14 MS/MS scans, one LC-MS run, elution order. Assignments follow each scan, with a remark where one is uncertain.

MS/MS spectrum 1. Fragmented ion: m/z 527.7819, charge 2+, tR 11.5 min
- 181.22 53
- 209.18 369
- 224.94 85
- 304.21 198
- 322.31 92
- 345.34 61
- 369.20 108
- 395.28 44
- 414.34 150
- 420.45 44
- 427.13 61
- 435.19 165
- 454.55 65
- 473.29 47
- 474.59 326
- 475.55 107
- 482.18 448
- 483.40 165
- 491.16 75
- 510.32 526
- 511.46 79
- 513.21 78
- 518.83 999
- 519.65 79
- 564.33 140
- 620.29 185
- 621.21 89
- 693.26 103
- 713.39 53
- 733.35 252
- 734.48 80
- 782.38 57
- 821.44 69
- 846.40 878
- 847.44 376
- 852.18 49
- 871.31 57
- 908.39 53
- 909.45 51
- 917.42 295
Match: SFSLEEKSK
Confidence: moderate, 65%
Marked peaks:
- y4, 491.16
- y5, 620.29
- y6, 733.35
- b3, 322.31
- b4, 435.19
- b5, 564.33
- b6, 693.26
- b7, 821.44
- b8, 908.39
- y4-H2O, 473.29
- b3-H2O, 304.21
- p-H2O++, 518.83
- y5 isotope, 621.21
- y6 isotope, 734.48

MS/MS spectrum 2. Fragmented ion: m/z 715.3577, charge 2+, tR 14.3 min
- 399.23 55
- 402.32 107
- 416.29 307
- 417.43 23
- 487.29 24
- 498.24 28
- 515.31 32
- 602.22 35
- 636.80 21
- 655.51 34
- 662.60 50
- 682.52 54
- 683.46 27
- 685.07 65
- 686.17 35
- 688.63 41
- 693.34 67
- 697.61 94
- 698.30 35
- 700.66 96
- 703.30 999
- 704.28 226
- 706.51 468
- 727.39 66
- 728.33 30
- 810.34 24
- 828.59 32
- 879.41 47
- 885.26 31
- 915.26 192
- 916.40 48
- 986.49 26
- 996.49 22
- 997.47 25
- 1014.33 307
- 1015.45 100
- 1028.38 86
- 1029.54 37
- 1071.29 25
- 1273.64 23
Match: ASSRLPDTGEGPSR
Confidence: very high, 99%
Marked peaks:
- y4, 416.29
- y6, 602.22
- y7, 703.30
- y9, 915.26
- y10, 1028.38
- b4, 402.32
- b5, 515.31
- b7, 727.39
- b9, 885.26
- b10, 1014.33
- b11, 1071.29
- y4-NH3, 399.23
- b5-NH3, 498.24
- b8-H2O, 810.34
- b10-H2O, 996.49
- b10-NH3, 997.47
- a5, 487.29
- a10, 986.49
- p-H2O++, 706.51
- y4 isotope, 417.43
- y7 isotope, 704.28
- b7 isotope, 728.33
- y9 isotope, 916.40
- b10 isotope, 1015.45
- y10 isotope, 1029.54

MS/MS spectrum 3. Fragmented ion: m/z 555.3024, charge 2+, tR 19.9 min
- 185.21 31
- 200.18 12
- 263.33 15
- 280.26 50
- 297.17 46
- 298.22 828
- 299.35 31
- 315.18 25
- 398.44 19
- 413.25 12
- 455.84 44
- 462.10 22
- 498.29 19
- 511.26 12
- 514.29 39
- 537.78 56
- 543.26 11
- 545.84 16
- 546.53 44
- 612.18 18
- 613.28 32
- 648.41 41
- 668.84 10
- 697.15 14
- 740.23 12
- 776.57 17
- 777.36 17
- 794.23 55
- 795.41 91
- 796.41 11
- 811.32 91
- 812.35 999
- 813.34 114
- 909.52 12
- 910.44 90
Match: EAPTVTLHNK
Confidence: high, 85%
Marked peaks:
- y7, 812.35
- b3, 298.22
- y7-NH3, 795.41
- b3-H2O, 280.26
- p-H2O++, 546.53
- y7-NH3 isotope, 796.41
- y7 isotope, 813.34

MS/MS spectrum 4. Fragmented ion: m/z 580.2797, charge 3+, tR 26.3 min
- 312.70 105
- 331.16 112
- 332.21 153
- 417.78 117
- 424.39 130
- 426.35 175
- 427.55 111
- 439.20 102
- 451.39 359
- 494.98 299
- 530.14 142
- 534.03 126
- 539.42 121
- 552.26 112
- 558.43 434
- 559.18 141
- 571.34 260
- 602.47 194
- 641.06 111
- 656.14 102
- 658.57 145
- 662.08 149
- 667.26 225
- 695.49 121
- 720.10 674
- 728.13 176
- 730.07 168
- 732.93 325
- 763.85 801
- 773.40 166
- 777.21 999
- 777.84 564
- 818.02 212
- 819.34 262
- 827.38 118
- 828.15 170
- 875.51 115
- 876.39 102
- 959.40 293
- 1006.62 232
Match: no confident match

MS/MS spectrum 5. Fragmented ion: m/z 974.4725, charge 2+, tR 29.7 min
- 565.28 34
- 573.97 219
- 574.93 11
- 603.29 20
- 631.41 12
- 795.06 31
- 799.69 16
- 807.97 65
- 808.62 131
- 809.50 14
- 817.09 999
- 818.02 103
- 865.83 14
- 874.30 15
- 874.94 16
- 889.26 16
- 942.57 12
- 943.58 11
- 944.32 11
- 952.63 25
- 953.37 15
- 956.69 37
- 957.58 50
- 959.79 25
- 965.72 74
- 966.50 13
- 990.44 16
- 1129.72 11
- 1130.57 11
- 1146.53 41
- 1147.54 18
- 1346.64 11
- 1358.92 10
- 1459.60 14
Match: SLDGVTNDRTASQGQWGR
Confidence: high, 90%
Marked peaks:
- y5, 603.29
- y10, 1146.53
- y10++, 573.97
- y15++, 817.09
- y15-H2O++, 807.97
- y10 isotope, 1147.54

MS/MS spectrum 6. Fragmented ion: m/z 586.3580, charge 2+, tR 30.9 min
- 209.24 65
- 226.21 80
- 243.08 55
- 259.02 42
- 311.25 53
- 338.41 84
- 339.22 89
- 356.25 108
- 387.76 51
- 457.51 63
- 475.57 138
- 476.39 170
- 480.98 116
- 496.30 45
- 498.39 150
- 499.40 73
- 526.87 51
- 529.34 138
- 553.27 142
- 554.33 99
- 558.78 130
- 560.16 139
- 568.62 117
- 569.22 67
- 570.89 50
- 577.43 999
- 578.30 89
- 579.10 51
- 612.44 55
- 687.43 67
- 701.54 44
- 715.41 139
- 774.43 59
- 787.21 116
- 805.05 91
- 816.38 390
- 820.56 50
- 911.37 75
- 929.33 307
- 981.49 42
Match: NKLTGEVVALK
Confidence: high, 90%
Marked peaks:
- y5, 529.34
- y7, 715.41
- y8, 816.38
- y9, 929.33
- b2, 243.08
- b3, 356.25
- b2-NH3, 226.21
- b3-NH3, 339.22
- b5-H2O, 496.30
- p-H2O++, 577.43

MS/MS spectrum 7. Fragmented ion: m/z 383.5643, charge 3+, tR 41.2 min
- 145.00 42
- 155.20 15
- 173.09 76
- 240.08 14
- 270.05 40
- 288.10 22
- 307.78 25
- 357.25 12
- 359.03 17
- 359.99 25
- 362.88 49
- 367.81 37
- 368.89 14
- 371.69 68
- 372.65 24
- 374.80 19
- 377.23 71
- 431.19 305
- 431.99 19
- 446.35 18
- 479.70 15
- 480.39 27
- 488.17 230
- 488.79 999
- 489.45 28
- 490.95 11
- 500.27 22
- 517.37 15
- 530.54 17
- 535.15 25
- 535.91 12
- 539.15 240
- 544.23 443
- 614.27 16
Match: not identified

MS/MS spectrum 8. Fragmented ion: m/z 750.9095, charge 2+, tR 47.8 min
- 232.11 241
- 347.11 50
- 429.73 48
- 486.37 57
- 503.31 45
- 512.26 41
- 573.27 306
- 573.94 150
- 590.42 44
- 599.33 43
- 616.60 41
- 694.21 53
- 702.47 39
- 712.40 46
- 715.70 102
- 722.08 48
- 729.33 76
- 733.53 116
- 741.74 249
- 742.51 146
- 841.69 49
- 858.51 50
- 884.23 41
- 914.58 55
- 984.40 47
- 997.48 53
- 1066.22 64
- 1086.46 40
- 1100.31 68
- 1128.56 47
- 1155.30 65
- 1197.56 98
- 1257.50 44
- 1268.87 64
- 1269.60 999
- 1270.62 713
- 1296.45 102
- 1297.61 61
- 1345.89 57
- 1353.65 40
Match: LIESAEELIRDGR
Confidence: very high, 99%
Marked peaks:
- y2, 232.11
- y3, 347.11
- y4, 503.31
- y6, 729.33
- y7, 858.51
- y7++, 429.73
- y10++, 573.27
- b11, 1269.60
- y5-NH3, 599.33
- y6-NH3, 712.40
- y10-NH3, 1128.56
- y11-NH3, 1257.50
- p-H2O++, 741.74
- b11 isotope, 1270.62

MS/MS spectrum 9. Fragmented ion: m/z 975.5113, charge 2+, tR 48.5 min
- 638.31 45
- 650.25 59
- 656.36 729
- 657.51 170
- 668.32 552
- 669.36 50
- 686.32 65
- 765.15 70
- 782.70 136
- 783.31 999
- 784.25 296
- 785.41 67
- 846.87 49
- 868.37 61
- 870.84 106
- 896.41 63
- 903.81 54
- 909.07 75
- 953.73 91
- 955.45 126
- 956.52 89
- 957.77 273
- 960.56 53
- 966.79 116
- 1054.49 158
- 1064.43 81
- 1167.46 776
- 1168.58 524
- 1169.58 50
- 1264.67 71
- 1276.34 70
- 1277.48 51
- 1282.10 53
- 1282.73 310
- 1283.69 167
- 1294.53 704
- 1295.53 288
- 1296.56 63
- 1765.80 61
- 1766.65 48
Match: GPTWGRAGASLARGPQPDR
Confidence: moderate, 80%
Marked peaks:
- y8, 896.41
- y11, 1167.46
- b8, 783.31
- b11, 1054.49
- b16++, 782.70
- b6-NH3, 638.31
- b8-H2O, 765.15
- b13-NH3, 1264.67
- b8 isotope, 784.25
- y11 isotope, 1168.58

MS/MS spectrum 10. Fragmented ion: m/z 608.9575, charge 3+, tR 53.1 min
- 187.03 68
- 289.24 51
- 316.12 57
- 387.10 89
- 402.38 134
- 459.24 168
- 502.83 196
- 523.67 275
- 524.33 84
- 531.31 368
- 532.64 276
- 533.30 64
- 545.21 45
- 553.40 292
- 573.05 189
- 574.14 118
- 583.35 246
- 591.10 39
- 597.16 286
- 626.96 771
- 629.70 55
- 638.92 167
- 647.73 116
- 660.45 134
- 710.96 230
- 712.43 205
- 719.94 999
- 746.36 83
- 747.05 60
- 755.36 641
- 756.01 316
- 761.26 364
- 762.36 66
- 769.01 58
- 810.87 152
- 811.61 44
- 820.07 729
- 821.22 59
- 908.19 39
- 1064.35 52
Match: DAEAWFTSRTEELNR
Confidence: very high, 99%
Marked peaks:
- y2, 289.24
- y4, 531.31
- y5, 660.45
- y6, 761.26
- y7++, 459.24
- y8++, 502.83
- y9++, 553.40
- y10++, 626.96
- y11++, 719.94
- y12++, 755.36
- y13++, 820.07
- b2, 187.03
- b3, 316.12
- b4, 387.10
- b5, 573.05
- b8, 908.19
- b9, 1064.35
- b9++, 532.64
- b10++, 583.35
- b11++, 647.73
- b12++, 712.43
- b13++, 769.01
- y11-H2O++, 710.96
- y12-H2O++, 746.36
- y13-H2O++, 810.87
- b9-H2O++, 523.67
- b11-H2O++, 638.92
- y3 or b7-H2O++, 402.38
- y6 isotope, 762.36

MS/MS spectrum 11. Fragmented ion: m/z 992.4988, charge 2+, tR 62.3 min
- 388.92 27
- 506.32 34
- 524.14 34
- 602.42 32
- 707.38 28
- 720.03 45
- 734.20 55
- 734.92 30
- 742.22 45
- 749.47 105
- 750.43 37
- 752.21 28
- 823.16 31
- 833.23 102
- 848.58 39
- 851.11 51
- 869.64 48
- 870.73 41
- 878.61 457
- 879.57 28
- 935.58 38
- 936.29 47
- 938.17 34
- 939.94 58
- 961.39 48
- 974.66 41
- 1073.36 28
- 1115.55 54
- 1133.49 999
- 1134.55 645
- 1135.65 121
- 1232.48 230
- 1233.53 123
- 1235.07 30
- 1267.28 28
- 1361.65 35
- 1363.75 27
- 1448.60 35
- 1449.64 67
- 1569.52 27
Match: IDC[Carbamidomethyl]FSEVPTSVFGEKLR
Confidence: very high, 99%
Marked peaks:
- y5, 602.42
- y6, 749.47
- y7, 848.58
- y8, 935.58
- y10, 1133.49
- y11, 1232.48
- y12, 1361.65
- y13, 1448.60
- y15++, 878.61
- b3, 388.92
- b6, 752.21
- b7, 851.11
- y10-H2O, 1115.55
- b6-H2O, 734.20
- b7-H2O, 833.23
- a7, 823.16
- y6 isotope, 750.43
- y10 isotope, 1134.55
- y11 isotope, 1233.53

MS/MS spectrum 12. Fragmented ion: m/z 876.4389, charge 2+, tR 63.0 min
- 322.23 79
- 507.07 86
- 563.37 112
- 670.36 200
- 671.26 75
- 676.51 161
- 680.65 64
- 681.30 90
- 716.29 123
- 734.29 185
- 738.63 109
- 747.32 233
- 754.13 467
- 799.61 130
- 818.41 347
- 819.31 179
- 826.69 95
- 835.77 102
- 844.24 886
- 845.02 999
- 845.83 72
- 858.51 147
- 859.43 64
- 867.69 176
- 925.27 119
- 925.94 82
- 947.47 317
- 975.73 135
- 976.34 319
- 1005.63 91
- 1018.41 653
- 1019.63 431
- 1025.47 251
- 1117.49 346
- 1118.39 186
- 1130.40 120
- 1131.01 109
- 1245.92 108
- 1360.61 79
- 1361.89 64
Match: M[Oxidation]EDDKVAEAAIQIFR
Confidence: very high, 99%
Marked peaks:
- y2, 322.23
- y4, 563.37
- y5, 676.51
- y6, 747.32
- y7, 818.41
- y8, 947.47
- y9, 1018.41
- y10, 1117.49
- y11, 1245.92
- y12, 1360.61
- y12++, 681.30
- y13++, 738.63
- b4, 507.07
- b6, 734.29
- b6-H2O, 716.29
- p-H2O++, 867.69
- y7 isotope, 819.31
- y10 isotope, 1118.39

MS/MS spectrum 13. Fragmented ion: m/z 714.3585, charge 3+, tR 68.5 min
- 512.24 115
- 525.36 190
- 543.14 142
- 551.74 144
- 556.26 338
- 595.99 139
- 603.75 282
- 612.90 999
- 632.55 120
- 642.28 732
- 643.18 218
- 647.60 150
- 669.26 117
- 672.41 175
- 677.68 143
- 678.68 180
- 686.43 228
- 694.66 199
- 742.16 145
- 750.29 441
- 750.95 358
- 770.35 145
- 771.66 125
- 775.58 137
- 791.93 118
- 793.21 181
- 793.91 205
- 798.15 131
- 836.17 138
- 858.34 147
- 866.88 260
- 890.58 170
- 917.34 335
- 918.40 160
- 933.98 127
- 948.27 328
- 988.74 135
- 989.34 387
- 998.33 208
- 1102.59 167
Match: RDPSSVPNADNAFTLFYVK
Confidence: high, 90%
Marked peaks:
- y4, 556.26
- y5, 669.26
- y6, 770.35
- y7, 917.34
- y9, 1102.59
- y9++, 551.74
- y13++, 750.29
- b5, 543.14
- b6, 642.28
- b12++, 612.90
- b13++, 686.43
- b15++, 793.21
- b16++, 866.88
- b17++, 948.27
- b18++, 998.33
- b12-H2O++, 603.75
- b6 isotope, 643.18
- y7 isotope, 918.40

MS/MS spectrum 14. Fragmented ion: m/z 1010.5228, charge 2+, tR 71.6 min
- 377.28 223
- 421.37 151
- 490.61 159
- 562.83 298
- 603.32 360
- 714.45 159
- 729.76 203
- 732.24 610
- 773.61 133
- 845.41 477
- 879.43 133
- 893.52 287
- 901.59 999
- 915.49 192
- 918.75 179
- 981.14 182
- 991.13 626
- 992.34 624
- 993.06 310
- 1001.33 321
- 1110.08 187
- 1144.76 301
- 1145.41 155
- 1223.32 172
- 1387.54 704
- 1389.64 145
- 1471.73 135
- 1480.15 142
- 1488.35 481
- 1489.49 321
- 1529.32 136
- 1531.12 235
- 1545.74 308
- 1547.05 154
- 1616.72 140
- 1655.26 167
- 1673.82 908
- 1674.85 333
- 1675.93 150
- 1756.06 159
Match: SMKGAGTNEDALIEILTTR
Confidence: very high, 99%
Marked peaks:
- y3, 377.28
- y5, 603.32
- y6, 732.24
- y7, 845.41
- y10, 1144.76
- y12, 1387.54
- y14, 1545.74
- y14++, 773.61
- y15, 1616.72
- y16, 1673.82
- y17++, 901.59
- b10, 991.13
- y6-H2O, 714.45
- y13-NH3, 1471.73
- a14, 1389.64
- p-H2O++, 1001.33
- y16 isotope, 1674.85

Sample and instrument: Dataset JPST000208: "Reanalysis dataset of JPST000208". Material from Homo sapiens was analysed. The protease used was trypsin. The data come from LTQ Orbitrap Velos. Fragments were measured at unit resolution, so match them within 0.5 m/z.